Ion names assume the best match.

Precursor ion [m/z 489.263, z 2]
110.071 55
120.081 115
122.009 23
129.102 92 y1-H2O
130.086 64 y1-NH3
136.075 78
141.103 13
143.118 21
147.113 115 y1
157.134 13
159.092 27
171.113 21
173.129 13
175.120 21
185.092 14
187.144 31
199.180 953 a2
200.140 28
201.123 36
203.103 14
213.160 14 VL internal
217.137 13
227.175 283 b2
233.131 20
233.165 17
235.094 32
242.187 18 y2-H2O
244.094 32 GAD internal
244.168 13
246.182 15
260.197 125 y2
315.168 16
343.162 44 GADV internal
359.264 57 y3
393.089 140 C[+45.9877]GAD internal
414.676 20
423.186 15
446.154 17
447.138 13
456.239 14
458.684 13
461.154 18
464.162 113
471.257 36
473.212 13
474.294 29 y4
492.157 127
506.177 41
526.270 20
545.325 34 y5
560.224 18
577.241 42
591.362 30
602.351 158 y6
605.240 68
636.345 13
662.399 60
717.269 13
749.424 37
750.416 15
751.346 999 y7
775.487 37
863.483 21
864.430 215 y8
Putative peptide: LLC[+45.9877]GADVLK, confident
Molecular formula: C42H76N10O12S2
Theoretical neutral mass: 976.5086 Da
From protein: Nicotinamide-nucleotide adenylyltransferase (Nmnat3, F7F588)
Position in protein: 131-139
Protein's organism: Rattus norvegicus
Neutral mass: 976.511 Da
Order taken from the database: none

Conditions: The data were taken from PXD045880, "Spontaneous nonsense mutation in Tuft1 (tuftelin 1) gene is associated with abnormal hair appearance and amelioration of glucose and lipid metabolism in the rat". Sample from Rattus norvegicus. Experimental condition: strain: BXH6 recombinant inbred; material: liver; genotype: wild type. The peptides result from digestion with trypsin. Instrument: Orbitrap Exploris 480 (fragmentation by HCD).